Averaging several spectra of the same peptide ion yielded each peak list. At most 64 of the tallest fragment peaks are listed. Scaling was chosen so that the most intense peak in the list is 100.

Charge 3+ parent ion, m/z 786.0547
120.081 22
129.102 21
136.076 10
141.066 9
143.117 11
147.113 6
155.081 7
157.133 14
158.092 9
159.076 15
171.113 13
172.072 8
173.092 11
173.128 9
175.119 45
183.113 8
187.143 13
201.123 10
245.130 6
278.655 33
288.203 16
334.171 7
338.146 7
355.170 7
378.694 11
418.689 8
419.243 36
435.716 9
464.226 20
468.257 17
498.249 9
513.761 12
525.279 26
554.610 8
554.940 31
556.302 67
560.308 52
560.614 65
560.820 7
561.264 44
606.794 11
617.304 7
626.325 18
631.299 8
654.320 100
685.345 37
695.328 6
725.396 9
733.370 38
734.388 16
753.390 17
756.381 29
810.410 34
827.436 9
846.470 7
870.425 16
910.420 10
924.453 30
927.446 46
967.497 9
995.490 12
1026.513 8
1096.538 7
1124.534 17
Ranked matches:
* KVEADC(cam)RATLGEVGNAEHMLR, probability 99%
Modified residues: carbamidomethylation on C6
Calculated mass: 2355.1423 Da
Explained intensity: 40%
Protein's organism: Escherichia coli
Residues whose order the peaks leave open: K1-C6, R7-L10, G11-E12
Explained peaks: 143.117 is internal-LG-CO; 155.081 is internal-AT-H2O; 158.092 is y1-NH3; 171.113 is internal-LG; 172.072 is internal-GN; 173.092 is internal-AT; 175.119 is y1; 245.130 is internal-ML; 278.655 is y4^2; 288.203 is y2; 334.171 is y5-H2O^2; 338.146 is internal-AEH; 378.694 is y6^2; 419.243 is y3; 435.716 is y7^2; 464.226 is y8^2; 513.761 is y9^2; 556.302 is y4; 606.794 is y11^2; 685.345 is y5; 756.381 is y6; 827.436 is y15^2; 870.425 is y7; 910.420 is y8-NH3; 927.446 is y8; 1026.513 is y9

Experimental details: Sample source (organism): Escherichia coli. Peptide fragmentation: HCD.